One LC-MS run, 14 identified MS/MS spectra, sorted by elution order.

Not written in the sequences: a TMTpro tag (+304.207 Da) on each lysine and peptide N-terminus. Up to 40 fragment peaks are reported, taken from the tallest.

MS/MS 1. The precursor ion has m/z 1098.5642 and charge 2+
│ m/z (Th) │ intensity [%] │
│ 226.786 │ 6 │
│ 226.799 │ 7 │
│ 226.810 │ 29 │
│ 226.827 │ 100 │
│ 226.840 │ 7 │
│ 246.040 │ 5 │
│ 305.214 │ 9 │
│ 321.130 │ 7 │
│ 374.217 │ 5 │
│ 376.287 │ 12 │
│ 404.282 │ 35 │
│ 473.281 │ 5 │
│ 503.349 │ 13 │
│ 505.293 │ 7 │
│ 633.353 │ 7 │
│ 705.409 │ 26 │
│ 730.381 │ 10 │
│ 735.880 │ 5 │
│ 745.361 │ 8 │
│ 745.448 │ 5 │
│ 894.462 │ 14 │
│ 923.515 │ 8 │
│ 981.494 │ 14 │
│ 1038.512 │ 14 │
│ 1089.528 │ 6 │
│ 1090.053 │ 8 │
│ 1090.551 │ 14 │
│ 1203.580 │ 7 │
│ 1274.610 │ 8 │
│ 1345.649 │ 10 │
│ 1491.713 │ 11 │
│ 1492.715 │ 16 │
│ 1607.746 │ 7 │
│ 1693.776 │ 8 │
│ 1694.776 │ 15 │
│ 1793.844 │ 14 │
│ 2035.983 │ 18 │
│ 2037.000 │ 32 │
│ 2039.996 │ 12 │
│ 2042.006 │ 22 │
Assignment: VVSDFAANGATEQEVAAGR
Probability correct: 90%
Other possibilities: -
Mass error: -0.2 ppm | Backbone bonds with an ion: 7 of 18 | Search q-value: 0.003 | Protein's organism: Bdellovibrio bacteriovorus | Order not fixed by the main ion series: S3-D4, F5-A6, A7-E12, Q13-E14, A16-R19
Peak assignments: 305.214 cleaved tag, 374.217 y4, 376.287 a1, 404.282 b1, 473.281 y5, 503.349 b2, 705.409 b4, 730.381 y7, 923.515 b6, 1090.053 precursor-NH3^2, 1090.551 precursor-NH3^2 iso1, 1491.713 y15, 1492.715 y15 iso1, 1693.776 y17, 1694.776 y17 iso1

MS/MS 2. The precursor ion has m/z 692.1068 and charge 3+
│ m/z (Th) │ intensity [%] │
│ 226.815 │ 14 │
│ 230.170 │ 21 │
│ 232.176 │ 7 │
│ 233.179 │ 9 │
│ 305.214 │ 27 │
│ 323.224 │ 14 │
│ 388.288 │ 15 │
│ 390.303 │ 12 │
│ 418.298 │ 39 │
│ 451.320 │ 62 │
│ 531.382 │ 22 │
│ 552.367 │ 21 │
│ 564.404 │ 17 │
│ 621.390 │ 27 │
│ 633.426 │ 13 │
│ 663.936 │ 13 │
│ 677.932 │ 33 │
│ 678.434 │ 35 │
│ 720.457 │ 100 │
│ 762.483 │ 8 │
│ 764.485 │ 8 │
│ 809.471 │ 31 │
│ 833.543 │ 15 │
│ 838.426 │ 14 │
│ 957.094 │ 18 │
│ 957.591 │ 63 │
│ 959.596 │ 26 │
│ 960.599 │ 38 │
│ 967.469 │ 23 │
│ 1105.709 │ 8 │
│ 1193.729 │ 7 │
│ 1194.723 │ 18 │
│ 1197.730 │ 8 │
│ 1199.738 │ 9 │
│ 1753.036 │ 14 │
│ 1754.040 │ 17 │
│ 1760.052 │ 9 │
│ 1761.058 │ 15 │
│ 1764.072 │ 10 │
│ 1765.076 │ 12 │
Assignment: LLYDKLPATK
Probability correct: 99%
Other possibilities: -
Mass error: -1.6 ppm | Backbone bonds with an ion: 7 of 9 | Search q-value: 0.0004 | Protein's organism: Bdellovibrio bacteriovorus | Order not fixed by the main ion series: Y3-D4, P7-A8
Peak assignments: 305.214 cleaved tag, 390.303 a1, 418.298 b1, 451.320 y1, 531.382 b2, 552.367 y2, 621.390 b5^2, 633.426 y6^2, 677.932 b6^2, 678.434 b6^2 iso1, 720.457 y4, 809.471 b4, 833.543 y5

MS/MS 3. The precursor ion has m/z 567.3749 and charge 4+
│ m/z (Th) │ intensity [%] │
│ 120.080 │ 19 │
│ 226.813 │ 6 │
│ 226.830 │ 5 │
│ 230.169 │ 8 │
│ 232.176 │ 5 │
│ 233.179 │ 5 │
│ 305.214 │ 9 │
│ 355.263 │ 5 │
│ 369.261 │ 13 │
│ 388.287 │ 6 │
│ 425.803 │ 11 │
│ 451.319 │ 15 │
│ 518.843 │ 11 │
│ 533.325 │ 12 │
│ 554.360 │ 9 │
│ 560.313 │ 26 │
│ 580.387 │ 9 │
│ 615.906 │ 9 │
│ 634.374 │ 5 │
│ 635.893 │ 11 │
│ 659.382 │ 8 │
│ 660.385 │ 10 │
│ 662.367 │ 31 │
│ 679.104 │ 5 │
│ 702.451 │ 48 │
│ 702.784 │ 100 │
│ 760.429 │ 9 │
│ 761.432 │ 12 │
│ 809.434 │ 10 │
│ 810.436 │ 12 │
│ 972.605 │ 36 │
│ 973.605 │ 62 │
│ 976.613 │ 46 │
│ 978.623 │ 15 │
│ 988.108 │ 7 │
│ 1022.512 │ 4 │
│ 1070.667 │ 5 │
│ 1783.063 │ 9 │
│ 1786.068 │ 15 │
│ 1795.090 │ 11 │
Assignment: KLWAYIKK
Probability correct: 90%
Other possibilities: -
Mass error: -0.6 ppm | Backbone bonds with an ion: 6 of 7 | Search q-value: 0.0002 | Protein's organism: Bdellovibrio bacteriovorus | Order not fixed by the main ion series: I6-K7
Peak assignments: 305.214 cleaved tag, 369.261 b1^2, 425.803 b2^2, 451.319 y1, 518.843 b3^2, 554.360 b4^2, 580.387 y4^2, 615.906 y5^2, 635.893 b5^2

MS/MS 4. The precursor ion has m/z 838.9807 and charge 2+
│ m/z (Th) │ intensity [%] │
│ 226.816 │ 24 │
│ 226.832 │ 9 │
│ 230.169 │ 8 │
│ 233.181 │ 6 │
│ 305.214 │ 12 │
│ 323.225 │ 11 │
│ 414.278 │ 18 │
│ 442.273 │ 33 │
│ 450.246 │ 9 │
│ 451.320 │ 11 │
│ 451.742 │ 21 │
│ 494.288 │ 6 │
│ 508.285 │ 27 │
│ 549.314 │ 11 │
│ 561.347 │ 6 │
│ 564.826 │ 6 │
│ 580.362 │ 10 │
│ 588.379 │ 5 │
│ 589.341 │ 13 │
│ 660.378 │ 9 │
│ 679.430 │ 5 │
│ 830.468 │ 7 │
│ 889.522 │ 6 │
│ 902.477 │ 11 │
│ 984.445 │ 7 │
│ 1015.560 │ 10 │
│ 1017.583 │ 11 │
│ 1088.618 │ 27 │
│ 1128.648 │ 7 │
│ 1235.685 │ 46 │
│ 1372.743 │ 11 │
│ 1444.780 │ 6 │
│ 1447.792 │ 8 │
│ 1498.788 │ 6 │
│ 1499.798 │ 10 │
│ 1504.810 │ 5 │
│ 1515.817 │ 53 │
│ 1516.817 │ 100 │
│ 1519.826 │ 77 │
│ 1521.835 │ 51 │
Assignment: HFAQNLIVGFAR
Probability correct: 99%
Other possibilities: -
Mass error: -0.9 ppm | Backbone bonds with an ion: 8 of 11 | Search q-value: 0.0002 | Protein's organism: Bdellovibrio bacteriovorus | Order not fixed by the main ion series: G9-R12
Peak assignments: 305.214 cleaved tag, 414.278 a1, 442.273 b1, 450.246 y4, 508.285 b6^2, 549.314 y5, 561.347 a2, 564.826 b7^2, 589.341 b2, 660.378 b3, 830.468 precursor-NH3^2, 889.522 y8, 902.477 b5, 1015.560 b6, 1017.583 y9, 1088.618 y10, 1128.648 b7, 1235.685 y11

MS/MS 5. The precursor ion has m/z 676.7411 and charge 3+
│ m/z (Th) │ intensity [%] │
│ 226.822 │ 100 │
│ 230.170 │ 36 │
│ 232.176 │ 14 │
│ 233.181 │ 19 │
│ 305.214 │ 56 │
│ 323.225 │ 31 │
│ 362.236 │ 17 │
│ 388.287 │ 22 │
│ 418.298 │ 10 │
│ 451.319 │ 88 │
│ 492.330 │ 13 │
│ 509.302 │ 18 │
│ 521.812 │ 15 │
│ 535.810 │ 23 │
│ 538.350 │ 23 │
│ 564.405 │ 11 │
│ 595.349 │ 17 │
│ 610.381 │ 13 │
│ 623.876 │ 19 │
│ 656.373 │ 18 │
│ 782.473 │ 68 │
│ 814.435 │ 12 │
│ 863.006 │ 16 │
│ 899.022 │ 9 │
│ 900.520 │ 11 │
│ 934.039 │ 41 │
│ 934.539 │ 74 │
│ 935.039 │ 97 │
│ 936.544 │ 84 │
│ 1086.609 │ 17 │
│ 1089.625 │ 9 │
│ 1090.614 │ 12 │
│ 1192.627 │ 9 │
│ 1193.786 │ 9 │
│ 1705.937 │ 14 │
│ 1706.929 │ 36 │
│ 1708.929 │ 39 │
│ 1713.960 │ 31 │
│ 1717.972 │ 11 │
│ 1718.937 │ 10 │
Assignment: GFFGTKPFSK
Probability correct: 99%
Other possibilities: -
Mass error: -0.5 ppm | Backbone bonds with an ion: 7 of 9 | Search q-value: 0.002 | Protein's organism: Bdellovibrio bacteriovorus | Order not fixed by the main ion series: G4-T5, P7-F8
Peak assignments: 305.214 cleaved tag, 362.236 b1, 451.319 y1, 509.302 b2, 538.350 y2, 623.876 b6^2, 656.373 b3, 782.473 y4, 814.435 b5

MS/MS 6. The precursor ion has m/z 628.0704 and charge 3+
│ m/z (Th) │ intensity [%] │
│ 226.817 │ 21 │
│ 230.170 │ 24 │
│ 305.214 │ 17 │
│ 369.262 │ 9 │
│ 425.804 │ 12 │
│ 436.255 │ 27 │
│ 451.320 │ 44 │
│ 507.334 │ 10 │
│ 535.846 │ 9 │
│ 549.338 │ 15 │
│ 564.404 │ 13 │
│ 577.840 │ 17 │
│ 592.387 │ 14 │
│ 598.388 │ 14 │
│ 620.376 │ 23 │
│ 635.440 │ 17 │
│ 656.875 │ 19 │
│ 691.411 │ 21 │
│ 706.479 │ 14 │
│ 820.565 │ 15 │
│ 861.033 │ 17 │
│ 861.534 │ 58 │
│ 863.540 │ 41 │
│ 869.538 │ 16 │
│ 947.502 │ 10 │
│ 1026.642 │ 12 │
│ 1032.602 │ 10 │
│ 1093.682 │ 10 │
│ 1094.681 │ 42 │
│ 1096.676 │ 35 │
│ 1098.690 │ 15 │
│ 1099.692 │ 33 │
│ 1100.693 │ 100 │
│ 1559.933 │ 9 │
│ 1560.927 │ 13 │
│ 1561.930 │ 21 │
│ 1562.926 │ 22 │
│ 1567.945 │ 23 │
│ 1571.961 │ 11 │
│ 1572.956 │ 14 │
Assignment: KLYGLTFK
Probability correct: 99%
Other possibilities: -
Mass error: -0.8 ppm | Backbone bonds with an ion: 7 of 7 | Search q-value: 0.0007 | Protein's organism: Bdellovibrio bacteriovorus | Order not fixed by the main ion series: none
Peak assignments: 305.214 cleaved tag, 369.262 b1^2, 425.804 b2^2, 451.320 y1, 507.334 b3^2, 535.846 b4^2, 592.387 b5^2, 598.388 y2, 869.538 y5, 1032.602 y6

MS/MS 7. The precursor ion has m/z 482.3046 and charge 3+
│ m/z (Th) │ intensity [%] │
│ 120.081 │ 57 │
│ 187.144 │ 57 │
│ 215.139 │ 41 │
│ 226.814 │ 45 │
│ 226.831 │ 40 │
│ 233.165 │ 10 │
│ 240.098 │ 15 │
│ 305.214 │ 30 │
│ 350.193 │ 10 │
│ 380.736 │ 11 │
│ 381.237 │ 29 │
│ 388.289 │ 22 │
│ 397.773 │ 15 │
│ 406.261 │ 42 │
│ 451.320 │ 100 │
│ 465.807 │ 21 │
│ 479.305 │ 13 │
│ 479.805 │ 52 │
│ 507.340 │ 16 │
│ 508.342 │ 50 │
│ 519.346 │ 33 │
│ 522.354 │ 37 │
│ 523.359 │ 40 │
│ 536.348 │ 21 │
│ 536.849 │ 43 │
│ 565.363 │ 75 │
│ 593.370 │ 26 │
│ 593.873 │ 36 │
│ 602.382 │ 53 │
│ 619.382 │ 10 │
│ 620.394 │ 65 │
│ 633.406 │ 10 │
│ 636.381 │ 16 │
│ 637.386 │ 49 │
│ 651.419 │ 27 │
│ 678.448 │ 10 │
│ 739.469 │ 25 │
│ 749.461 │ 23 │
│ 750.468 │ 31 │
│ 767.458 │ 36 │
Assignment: TLTFLNK
Probability correct: 99%
Other possibilities: -
Mass error: -1.8 ppm | Backbone bonds with an ion: 6 of 6 | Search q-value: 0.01 | Protein's organism: Bdellovibrio bacteriovorus | Order not fixed by the main ion series: none
Peak assignments: 120.081 Imm-F, 305.214 cleaved tag, 406.261 b1, 451.320 y1, 519.346 b2, 565.363 y2, 602.382 b3-H2O, 620.394 b3, 678.448 y3, 739.469 a4, 767.458 b4

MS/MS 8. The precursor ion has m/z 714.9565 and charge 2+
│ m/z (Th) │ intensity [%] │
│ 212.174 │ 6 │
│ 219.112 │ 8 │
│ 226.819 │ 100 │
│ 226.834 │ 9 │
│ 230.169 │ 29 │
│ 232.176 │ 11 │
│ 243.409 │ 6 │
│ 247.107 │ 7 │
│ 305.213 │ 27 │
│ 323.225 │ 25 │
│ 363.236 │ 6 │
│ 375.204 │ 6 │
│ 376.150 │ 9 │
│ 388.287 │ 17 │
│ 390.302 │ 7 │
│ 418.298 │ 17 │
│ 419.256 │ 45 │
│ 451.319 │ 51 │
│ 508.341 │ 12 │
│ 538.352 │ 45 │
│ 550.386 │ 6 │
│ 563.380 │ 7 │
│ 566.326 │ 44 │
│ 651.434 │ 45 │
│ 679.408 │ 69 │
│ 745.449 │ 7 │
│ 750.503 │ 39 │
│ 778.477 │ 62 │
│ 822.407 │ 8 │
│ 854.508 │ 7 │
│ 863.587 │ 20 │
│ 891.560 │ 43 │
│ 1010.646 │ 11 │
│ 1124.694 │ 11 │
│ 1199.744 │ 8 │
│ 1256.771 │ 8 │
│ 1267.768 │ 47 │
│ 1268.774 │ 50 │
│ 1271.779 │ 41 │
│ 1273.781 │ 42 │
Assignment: NFIVLSK
Probability correct: 99%
Other possibilities: -
Mass error: -0.9 ppm | Backbone bonds with an ion: 6 of 6 | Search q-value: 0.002 | Protein's organism: Bdellovibrio bacteriovorus | Order not fixed by the main ion series: none
Peak assignments: 305.213 cleaved tag, 419.256 b1, 451.319 y1, 538.352 y2, 566.326 b2, 651.434 y3, 679.408 b3, 750.503 y4, 778.477 b4, 863.587 y5, 891.560 b5, 1010.646 y6

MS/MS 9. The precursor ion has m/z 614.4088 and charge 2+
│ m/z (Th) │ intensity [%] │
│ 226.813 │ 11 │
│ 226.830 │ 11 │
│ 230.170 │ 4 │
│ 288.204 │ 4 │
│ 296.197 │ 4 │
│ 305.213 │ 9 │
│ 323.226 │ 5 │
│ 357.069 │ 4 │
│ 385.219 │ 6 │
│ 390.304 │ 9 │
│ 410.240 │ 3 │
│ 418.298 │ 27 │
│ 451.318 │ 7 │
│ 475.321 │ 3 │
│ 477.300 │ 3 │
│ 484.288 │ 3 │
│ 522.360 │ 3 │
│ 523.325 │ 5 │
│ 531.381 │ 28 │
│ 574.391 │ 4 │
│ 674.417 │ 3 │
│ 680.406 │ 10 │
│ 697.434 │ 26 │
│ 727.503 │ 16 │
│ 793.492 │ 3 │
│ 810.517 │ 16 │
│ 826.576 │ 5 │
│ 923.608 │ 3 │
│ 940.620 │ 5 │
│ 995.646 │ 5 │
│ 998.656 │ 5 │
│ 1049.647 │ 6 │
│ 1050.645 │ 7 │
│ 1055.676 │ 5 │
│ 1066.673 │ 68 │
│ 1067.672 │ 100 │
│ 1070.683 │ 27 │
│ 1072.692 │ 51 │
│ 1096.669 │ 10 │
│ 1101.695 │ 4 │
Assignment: IIPVVNLR
Probability correct: 99%
Other possibilities: -
Mass error: -0.4 ppm | Backbone bonds with an ion: 5 of 7 | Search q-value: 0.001 | Order not fixed by the main ion series: P3-V4, L7-R8
Peak assignments: 288.204 y2, 296.197 int(PVV), 305.213 cleaved tag, 385.219 y3-NH3, 390.304 a1, 410.240 int(PVVN), 418.298 b1, 484.288 y4-NH3, 523.325 int(PVVNL), 531.381 b2, 680.406 y6-NH3, 697.434 y6, 727.503 b4, 793.492 y7-NH3, 810.517 y7, 826.576 b5, 940.620 b6

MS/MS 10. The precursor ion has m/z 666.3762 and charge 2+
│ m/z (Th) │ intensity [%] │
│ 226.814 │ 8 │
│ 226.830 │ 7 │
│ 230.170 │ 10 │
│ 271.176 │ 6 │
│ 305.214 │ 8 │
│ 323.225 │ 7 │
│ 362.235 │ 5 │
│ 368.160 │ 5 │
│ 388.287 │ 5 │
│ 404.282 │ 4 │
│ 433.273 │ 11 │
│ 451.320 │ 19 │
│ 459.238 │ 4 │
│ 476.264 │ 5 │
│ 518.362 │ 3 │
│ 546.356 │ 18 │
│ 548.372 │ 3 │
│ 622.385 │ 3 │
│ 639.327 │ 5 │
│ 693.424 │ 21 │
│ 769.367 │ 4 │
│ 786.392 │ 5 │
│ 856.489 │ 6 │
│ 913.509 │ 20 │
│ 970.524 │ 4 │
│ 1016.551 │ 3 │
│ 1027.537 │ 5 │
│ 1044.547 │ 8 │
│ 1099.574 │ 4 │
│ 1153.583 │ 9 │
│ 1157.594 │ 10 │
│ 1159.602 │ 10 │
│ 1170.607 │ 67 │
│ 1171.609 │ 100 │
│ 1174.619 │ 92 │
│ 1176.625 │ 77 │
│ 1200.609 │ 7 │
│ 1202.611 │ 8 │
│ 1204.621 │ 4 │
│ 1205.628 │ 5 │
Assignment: GAIFYGMLR
Probability correct: 99%
Other possibilities: -
Mass error: -1.0 ppm | Backbone bonds with an ion: 7 of 8 | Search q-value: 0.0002 | Protein's organism: Bdellovibrio bacteriovorus | Order not fixed by the main ion series: L8-R9
Peak assignments: 271.176 y2-NH3, 305.214 cleaved tag, 362.235 b1, 368.160 int(FYG), 433.273 b2, 459.238 y4-NH3, 476.264 y4, 518.362 a3, 546.356 b3, 639.327 y5, 693.424 b4, 769.367 y6-NH3, 786.392 y6, 856.489 b5, 913.509 b6, 970.524 y8, 1016.551 a7, 1044.547 b7

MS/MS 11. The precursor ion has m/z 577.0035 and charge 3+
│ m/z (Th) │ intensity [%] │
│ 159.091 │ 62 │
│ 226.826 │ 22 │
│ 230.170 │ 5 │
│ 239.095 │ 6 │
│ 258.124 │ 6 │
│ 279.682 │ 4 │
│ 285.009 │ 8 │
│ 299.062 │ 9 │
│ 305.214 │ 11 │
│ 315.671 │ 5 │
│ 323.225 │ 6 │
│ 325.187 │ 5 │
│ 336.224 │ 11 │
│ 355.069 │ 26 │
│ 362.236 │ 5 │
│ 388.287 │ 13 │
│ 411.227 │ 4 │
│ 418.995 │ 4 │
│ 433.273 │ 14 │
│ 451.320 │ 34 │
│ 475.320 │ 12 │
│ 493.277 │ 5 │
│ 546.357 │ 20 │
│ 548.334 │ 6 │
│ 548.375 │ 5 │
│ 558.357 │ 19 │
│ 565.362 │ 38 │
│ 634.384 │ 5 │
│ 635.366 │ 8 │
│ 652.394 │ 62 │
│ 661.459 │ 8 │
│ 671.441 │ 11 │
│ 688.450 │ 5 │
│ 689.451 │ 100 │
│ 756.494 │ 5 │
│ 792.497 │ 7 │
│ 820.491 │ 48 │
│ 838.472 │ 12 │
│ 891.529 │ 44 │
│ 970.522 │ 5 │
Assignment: GLTLMAWSNK
Probability correct: 99%
Other possibilities: -
Mass error: -0.2 ppm | Backbone bonds with an ion: 8 of 9 | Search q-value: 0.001 | Protein's organism: Bdellovibrio bacteriovorus | Order not fixed by the main ion series: T3-L4
Peak assignments: 159.091 Imm-W, 258.124 int(AW), 305.214 cleaved tag, 362.236 b1, 411.227 y4-NH3^2, 451.320 y1, 475.320 b2, 548.334 y2-NH3, 548.375 a3, 558.357 b3-H2O, 565.362 y2, 634.384 y3-H2O, 635.366 y3-NH3, 652.394 y3, 661.459 a4, 671.441 b4-H2O, 689.451 b4, 792.497 a5, 820.491 b5, 838.472 y4, 891.529 b6

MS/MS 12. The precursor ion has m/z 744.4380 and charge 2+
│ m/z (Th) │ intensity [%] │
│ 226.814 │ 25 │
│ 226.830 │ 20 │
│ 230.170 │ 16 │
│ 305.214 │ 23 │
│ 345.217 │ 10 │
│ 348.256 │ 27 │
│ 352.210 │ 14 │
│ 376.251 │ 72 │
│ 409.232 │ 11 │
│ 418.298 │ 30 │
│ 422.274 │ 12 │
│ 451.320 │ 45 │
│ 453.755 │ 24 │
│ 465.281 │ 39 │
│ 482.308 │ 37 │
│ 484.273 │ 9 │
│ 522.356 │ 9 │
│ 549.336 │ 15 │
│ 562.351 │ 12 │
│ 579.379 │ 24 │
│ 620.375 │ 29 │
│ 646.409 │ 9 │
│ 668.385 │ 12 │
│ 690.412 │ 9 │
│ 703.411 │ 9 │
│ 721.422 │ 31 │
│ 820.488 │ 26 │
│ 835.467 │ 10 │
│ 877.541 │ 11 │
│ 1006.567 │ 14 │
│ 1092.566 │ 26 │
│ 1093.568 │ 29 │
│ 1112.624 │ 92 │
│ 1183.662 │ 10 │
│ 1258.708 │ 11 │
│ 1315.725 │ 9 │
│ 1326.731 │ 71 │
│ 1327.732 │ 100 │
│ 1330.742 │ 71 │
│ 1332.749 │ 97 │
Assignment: APFTVWPPLR
Probability correct: 99%
Other possibilities: -
Mass error: -0.4 ppm | Backbone bonds with an ion: 5 of 9 | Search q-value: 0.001 | Protein's organism: Bdellovibrio bacteriovorus | Order not fixed by the main ion series: P2-F3, P7-R10
Peak assignments: 305.214 cleaved tag, 348.256 a1, 376.251 b1, 465.281 y4-NH3, 482.308 y4, 620.375 b3, 668.385 y5, 703.411 b4-H2O, 721.422 b4, 820.488 b5, 1006.567 b6, 1112.624 y9

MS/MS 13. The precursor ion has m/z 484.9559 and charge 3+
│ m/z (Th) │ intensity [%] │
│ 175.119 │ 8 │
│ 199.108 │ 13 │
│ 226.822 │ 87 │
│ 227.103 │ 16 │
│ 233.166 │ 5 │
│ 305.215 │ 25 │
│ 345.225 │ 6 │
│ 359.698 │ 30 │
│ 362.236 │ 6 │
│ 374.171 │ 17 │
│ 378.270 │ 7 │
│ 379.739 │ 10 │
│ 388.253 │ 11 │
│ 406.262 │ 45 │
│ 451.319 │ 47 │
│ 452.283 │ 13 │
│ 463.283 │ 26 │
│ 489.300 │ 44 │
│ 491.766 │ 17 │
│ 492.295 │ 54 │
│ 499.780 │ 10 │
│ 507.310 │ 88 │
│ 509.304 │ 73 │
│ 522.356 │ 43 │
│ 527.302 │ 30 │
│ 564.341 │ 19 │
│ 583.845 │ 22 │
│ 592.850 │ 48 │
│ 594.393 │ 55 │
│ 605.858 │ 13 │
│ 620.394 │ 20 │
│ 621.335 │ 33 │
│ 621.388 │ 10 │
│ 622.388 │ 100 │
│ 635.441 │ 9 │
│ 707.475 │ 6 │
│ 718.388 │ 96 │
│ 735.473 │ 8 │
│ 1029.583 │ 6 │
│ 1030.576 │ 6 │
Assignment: FGLIPEFIGR
Probability correct: 99%
Other possibilities: -
Mass error: -0.2 ppm | Backbone bonds with an ion: 8 of 9 | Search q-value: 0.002 | Protein's organism: Bdellovibrio bacteriovorus | Order not fixed by the main ion series: I8-G9
Peak assignments: 175.119 y1, 199.108 int(PE-CO), 227.103 int(PE), 305.215 cleaved tag, 345.225 y3, 359.698 y6^2, 374.171 int(PEF), 452.283 b1, 492.295 y4, 509.304 b2, 594.393 a3, 621.335 y5, 622.388 b3, 707.475 a4, 718.388 y6, 735.473 b4

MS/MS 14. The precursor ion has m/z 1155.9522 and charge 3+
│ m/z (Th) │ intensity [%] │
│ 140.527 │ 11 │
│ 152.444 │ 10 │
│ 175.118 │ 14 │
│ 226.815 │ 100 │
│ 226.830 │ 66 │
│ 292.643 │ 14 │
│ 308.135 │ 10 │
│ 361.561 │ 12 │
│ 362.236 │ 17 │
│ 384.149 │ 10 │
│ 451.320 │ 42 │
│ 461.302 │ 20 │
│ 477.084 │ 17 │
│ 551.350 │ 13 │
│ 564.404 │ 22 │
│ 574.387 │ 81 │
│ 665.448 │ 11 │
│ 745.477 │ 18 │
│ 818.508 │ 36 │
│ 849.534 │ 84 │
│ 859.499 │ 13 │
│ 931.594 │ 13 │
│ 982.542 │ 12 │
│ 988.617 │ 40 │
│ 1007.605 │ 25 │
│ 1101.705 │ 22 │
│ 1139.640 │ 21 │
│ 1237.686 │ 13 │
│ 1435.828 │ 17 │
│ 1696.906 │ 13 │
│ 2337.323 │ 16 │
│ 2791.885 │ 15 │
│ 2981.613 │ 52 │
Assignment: GVLPFLGLGGGYTGYETNGATEGTPSTIK
Probability correct: 99%
Other possibilities: -
Mass error: +0.7 ppm | Backbone bonds with an ion: 14 of 28 | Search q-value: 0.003 | Protein's organism: Bdellovibrio bacteriovorus | Order not fixed by the main ion series: P4-F5, G9-Y12, T13-A20, T21-E22, G23-T24, P25-S26
Peak assignments: 362.236 b1, 451.320 y1, 461.302 b2, 564.404 y2, 574.387 b3, 665.448 y3, 818.508 b5, 849.534 y5, 931.594 b6, 988.617 b7, 1007.605 y7, 1101.705 b8, 1237.686 y9, 1435.828 b12

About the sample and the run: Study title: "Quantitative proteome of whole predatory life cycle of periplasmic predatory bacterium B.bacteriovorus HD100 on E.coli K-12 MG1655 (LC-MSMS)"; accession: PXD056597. Species: Bdellovibrio bacteriovorus HD100. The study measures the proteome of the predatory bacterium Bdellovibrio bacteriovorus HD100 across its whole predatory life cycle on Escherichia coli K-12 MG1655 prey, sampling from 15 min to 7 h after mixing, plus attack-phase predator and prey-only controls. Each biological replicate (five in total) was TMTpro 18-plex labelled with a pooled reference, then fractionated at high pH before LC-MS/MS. The sample: strain: HD100 and K-12 MG1655; material: cell pellet; genotype: wild type; medium: Ca/HEPES buffer. The enzyme used for digestion was trypsin. Measurements were performed with Orbitrap Fusion Lumos as the instrument.